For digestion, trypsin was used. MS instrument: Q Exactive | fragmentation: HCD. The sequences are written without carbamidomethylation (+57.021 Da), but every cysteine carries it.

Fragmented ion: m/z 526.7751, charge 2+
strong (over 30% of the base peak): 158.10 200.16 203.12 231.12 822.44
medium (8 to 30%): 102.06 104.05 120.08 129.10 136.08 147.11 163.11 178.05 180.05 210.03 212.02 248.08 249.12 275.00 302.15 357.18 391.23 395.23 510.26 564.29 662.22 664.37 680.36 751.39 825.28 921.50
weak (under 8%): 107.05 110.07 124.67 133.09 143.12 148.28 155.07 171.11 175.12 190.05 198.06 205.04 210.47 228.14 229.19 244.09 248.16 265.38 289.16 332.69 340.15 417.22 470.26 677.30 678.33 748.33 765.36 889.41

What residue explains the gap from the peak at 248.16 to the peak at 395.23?
Taking the difference yields 147.07, in agreement with phenylalanine (F), residue mass 147.07.

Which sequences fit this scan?
MVAAGLDFTK
Estimated probability: 99%
Alternatives: nothing close

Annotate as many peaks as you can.
* 147.11 = y1
* 248.16 = y2
* 395.23 = y3
* 510.26 = y4
* 680.36 = y6
* 751.39 = y7
* 822.44 = y8
* 921.50 = y9
* 231.12 = b2
* 302.15 = b3
* 129.10 = y1-H2O
* 203.12 = a2
* 143.12 = VA-CO internal
* 171.11 = VA internal
* 249.12 = FT internal
* 357.18 = AGLD internal
* 104.05 = imm. M
* 120.08 = imm. F